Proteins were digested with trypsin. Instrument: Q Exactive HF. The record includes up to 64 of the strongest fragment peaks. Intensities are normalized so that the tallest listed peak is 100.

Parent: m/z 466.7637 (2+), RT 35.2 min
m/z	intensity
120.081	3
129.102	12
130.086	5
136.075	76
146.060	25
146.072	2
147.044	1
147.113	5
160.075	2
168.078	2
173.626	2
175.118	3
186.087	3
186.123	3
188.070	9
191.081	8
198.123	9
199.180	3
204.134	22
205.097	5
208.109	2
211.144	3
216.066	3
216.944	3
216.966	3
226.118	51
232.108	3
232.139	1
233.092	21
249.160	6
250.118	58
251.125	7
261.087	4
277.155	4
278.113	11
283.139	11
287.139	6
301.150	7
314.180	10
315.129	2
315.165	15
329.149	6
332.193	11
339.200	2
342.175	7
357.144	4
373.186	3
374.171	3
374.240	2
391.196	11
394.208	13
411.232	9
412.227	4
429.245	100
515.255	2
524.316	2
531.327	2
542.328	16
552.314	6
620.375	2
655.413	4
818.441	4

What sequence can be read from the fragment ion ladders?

Precursor at m/z 466.7637 and 2+, hence neutral mass 931.513 Da.

The y-ion series, read from the C-terminus, with a start of 19.018 (water plus a proton):
y1 147.113: +128.095 = K
y2 204.134: +57.021 = G
y3 332.193: +128.059 = Q
y4 429.245: +97.052 = P
y5 542.328: +113.083 = L/I
y6 655.413: +113.085 = L/I
Intact peptide (MH+) less the final y ion: 277.11 = a mass that would fit N + Y

Reading from the N-terminal end, the b series starts at a proton (1.007):
b2 278.113: +277.106 = a mass that would fit N + Y
b3 391.196: +113.083 = L/I

Result: [277.106]LLPQGK, incomplete where a mass is shown. Each L may be isoleucine.

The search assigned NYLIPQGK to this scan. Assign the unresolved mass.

277.106 Da is NY, whose residues add up to 277.106.
The whole peptide comes to 931.513 Da, against 931.513 measured.

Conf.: 99%
Identified fragments:
147.11	y1
204.13	y2
332.19	y3
429.25	y4
542.33	y5
655.41	y6
278.11	b2
391.20	b3
129.10	y1-H2O
130.09	y1-NH3
186.12	y2-H2O
314.18	y3-H2O
315.17	y3-NH3
411.23	y4-H2O
261.09	b2-NH3
373.19	b3-H2O
374.17	b3-NH3
250.12	a2
186.09	internal-QG
198.12	internal-PQ-CO
211.14	internal-IP
226.12	internal-PQ
249.16	internal-YL-CO
277.16	internal-YL
283.14	internal-PQG
339.20	internal-IPQ
136.08	imm Y